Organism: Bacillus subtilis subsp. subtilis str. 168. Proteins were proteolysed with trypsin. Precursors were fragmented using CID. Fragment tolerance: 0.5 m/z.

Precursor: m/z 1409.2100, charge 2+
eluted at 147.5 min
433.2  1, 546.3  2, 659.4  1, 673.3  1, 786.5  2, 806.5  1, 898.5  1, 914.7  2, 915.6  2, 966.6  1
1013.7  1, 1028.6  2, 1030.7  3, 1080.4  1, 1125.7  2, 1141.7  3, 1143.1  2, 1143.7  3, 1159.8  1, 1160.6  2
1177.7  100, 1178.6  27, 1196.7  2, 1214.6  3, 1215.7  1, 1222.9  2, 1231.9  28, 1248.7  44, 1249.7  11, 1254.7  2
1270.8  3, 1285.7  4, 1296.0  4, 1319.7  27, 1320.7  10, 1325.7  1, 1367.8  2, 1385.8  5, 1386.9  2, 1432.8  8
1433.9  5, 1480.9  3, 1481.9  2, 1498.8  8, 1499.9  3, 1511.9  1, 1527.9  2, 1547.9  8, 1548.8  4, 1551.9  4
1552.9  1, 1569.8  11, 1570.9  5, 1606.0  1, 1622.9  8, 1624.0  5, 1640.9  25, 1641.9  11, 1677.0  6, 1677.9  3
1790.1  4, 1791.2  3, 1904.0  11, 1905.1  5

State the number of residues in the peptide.
It contains 25 residues.

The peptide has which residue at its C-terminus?
That is arginine (R).

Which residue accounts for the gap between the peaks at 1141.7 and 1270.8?
That is a gap of 129.1, so it matches glutamate (E) (residue mass 129.0).

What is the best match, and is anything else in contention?
LLEPTFGGVNLEDIAAPNC(cam)FIIEER (firm, 99%)

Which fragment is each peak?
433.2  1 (?), 546.3  2 (y4+), 659.4  1 (y5+), 673.3  1 (?), 786.5  2 (?), 806.5  1 (y6+), 898.5  1 (?), 914.7  2 (?), 915.6  2 (?), 966.6  1 (?)
1013.7  1 (?), 1028.6  2 (b10+), 1030.7  3 (y18++), 1080.4  1 (?), 1125.7  2 (?), 1141.7  3 (b11+), 1143.1  2 (?), 1143.7  3 (?), 1159.8  1 (?), 1160.6  2 (?)
1177.7  100 (y9+), 1178.6  27 (y9+ isotope), 1196.7  2 (?), 1214.6  3 (?), 1215.7  1 (?), 1222.9  2 (?), 1231.9  28 (y22++), 1248.7  44 (y10+), 1249.7  11 (y10+ isotope), 1254.7  2 (?)
1270.8  3 (b12+), 1285.7  4 (?), 1296.0  4 (?), 1319.7  27 (y11+), 1320.7  10 (y11+ isotope), 1325.7  1 (?), 1367.8  2 (b13-H2O+), 1385.8  5 (b13+), 1386.9  2 (b13+ isotope), 1432.8  8 (y12+)
1433.9  5 (y12+ isotope), 1480.9  3 (b14-H2O+), 1481.9  2 (?), 1498.8  8 (b14+), 1499.9  3 (b14+ isotope), 1511.9  1 (?), 1527.9  2 (?), 1547.9  8 (y13+), 1548.8  4 (y13+ isotope), 1551.9  4 (b15-H2O+)
1552.9  1 (?), 1569.8  11 (b15+), 1570.9  5 (b15+ isotope), 1606.0  1 (?), 1622.9  8 (b16-H2O+), 1624.0  5 (?), 1640.9  25 (b16+), 1641.9  11 (b16+ isotope), 1677.0  6 (y14+), 1677.9  3 (y14+ isotope)
1790.1  4 (y15+), 1791.2  3 (y15+ isotope), 1904.0  11 (y16+), 1905.1  5 (y16+ isotope)

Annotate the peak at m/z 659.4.
Peak m/z 659.4 -> y5+: the last 5 residues (IIEER), charge 1+.

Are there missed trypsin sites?
None were missed.